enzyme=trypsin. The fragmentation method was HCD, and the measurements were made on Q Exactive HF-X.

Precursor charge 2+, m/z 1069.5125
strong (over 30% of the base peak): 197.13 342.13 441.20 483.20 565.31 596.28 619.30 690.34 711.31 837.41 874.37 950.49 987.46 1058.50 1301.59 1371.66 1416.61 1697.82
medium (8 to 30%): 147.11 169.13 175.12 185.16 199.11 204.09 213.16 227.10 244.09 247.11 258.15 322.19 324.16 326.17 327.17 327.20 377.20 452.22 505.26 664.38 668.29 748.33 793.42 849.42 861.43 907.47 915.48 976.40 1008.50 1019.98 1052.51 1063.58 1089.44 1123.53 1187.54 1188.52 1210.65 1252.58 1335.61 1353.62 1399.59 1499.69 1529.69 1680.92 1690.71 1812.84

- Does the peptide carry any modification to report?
  The answer is yes: carboxymethylation on C8.

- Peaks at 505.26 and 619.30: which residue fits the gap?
  The interval measures 114.04 and matches asparagine (N), residue mass 114.04.

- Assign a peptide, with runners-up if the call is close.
  VPEDPTQC[Carboxymethyl]FLLFANQTEK
Confidence in the match: 99%

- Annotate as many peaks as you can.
  147.11 y1, 377.20 y3, 505.26 y4, 619.30 y5, 690.34 y6, 837.41 y7, 950.49 y8, 1063.58 y9, 1210.65 y10, 1371.66 y11, 1697.82 y14, 849.42 y14^2+, 1812.84 y15, 1019.98 y17^2+, 197.13 b2, 326.17 b3, 441.20 b4, 1188.52 b10, 258.15 y2-H2O, 169.13 a2, 199.11 internal PT, 227.10 internal PE, 327.17 internal PTQ, 342.13 internal PED, 748.33 internal PTQC[Carboxymethyl]FL

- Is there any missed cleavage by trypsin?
  None were missed.